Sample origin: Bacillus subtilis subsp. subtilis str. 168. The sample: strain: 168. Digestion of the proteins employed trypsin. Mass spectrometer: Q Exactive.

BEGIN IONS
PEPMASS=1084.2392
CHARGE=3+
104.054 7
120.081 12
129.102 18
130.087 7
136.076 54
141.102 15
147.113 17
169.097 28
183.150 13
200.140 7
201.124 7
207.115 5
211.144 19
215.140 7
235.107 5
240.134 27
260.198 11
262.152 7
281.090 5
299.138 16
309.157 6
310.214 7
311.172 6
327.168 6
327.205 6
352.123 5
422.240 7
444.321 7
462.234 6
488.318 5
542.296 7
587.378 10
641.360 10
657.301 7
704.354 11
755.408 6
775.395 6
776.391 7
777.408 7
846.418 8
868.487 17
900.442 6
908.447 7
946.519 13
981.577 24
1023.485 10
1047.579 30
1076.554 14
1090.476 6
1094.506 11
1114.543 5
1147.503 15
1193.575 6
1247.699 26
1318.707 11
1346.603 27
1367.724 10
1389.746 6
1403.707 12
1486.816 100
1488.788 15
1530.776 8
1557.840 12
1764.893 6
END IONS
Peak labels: 104.054: immonium M, 129.102: y1-18, 130.087: y1-17, 136.076: immonium Y, 147.113: y1, 169.097: b2-17, 201.124: int(SL), 207.115: int(AY-28), 215.140: int(LT), 235.107: int(AY), 240.134: int(APA), 260.198: y2, 311.172: int(APAA), 327.168: int(PAAS), 327.205: int(IVN), 444.321: y4, 542.296: b6, 587.378: y5, 641.360: b7, 755.408: b8, 868.487: b9, 946.519: y8, 981.577: b10, 1047.579: y9, 1247.699: y11, 1318.707: y12, 1367.724: b15, 1389.746: y13, 1486.816: y14, 1530.776: b16, 1557.840: y15, 1764.893: b18
Peptide call: KGGGEIVNLLGNGSAYYAPAASLTEMVE[Methyl]AILK [0.85]
Modifications: methylation on E28 | Formula: C145H236N36O46S | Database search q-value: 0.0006 | Protein match: Malate dehydrogenase (mdh, P49814) | Stretches of unproven order: K1-I6, G11-A15, S22-L23, E25-V27, A29-I30